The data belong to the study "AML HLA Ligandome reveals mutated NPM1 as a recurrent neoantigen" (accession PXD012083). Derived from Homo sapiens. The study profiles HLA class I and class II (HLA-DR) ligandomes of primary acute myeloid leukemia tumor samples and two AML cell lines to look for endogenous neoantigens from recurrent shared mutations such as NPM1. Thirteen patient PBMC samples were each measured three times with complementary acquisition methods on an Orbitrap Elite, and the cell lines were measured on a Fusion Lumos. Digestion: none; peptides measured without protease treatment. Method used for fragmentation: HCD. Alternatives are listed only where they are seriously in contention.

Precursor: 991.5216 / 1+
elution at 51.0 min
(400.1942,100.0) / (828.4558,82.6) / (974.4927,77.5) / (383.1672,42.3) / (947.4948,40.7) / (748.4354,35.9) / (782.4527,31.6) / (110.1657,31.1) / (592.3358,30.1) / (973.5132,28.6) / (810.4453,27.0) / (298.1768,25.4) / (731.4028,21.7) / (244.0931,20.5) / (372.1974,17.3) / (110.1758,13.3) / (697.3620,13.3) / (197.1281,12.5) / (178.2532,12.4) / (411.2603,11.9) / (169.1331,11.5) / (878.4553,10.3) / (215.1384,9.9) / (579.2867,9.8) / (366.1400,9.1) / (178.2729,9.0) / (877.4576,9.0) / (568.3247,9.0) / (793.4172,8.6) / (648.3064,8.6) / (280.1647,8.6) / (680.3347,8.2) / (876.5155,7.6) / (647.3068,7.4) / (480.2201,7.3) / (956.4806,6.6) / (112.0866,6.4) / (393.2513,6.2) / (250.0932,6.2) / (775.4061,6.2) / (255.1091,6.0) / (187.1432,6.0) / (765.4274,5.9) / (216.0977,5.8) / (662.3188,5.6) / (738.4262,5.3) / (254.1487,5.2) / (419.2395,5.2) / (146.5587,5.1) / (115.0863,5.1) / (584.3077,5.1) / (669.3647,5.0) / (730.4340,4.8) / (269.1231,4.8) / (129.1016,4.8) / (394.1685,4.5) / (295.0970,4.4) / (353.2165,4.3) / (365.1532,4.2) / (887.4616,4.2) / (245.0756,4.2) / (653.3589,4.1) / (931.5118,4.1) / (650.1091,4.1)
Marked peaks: 592.3358 (y5); 748.4354 (y6); 244.0931 (b2); 400.1942 (b3); 697.3620 (b6); 810.4453 (b7); 731.4028 (y6-NH3); 480.2201 (b4-NH3); 579.2867 (b5-NH3); 680.3347 (b6-NH3); 793.4172 (b7-NH3); 216.0977 (a2); 372.1974 (a3); 669.3647 (a6); 782.4527 (a7); 973.5132 (precursor-H2O); 974.4927 (precursor-NH3); 169.1331 (int PV-CO); 187.1432 (int TL-CO); 197.1281 (int PV); 215.1384 (int TL); 280.1647 (int PVT-H2O); 298.1768 (int PVT); 411.2603 (int PVTL); 112.0866 (R-NH3 immonium)
Putative IDs:
#1 NERPVTLY 98%
Calculated monoisotopic mass: 990.5134 Da
Error: +0.9 ppm
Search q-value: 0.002